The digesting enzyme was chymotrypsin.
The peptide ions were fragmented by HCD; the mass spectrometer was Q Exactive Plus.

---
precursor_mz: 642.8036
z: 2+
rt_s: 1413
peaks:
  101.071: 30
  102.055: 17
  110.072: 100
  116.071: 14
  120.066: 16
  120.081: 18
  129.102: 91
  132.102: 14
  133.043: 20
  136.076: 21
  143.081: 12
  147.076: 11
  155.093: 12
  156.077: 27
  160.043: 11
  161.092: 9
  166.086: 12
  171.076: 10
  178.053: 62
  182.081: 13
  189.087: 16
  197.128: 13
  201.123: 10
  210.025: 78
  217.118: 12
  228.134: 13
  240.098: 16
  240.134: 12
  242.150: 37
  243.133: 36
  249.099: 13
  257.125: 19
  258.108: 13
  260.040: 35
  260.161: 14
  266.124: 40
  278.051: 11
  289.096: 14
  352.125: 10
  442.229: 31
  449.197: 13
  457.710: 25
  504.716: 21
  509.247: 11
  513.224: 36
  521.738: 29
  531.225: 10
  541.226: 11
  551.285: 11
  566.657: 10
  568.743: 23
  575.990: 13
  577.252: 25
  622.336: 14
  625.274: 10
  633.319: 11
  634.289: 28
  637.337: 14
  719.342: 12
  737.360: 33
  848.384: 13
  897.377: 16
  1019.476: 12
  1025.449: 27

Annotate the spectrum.
imm(Q) 101.071
imm(H) 110.072
y1+ 132.102
imm(C(cam)) 133.043
y2-H2O+ 242.150
y2-NH3+ 243.133
b2-NH3+ 249.099
y2+ 260.161
b2+ 266.124
b7++ 449.197
b8-NH3++ 504.716
b4+ 509.247
b8++ 513.224
y4-NH3+ 531.225
b9-NH3++ 568.743
b9++ 577.252
b5+ 622.336
precursor-NH3++ 634.289
b6-H2O+ 719.342
b6+ 737.360
b7+ 897.377
y8+ 1019.476
b8+ 1025.449

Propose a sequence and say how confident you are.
{"HQKDLDC(+57.02)QQL": "very strong, 99%"}

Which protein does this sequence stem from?
Early endosome antigen 1 (EEA1, Q15075), residues 340 to 349.

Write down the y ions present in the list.
y1, y2 and y8.

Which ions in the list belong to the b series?
b2, b4, b5, b6, b7, b8 and b9.

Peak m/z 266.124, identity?
The peak at m/z 266.124 belongs to b2+, i.e. the first 2 residues (HQ), charge 1+.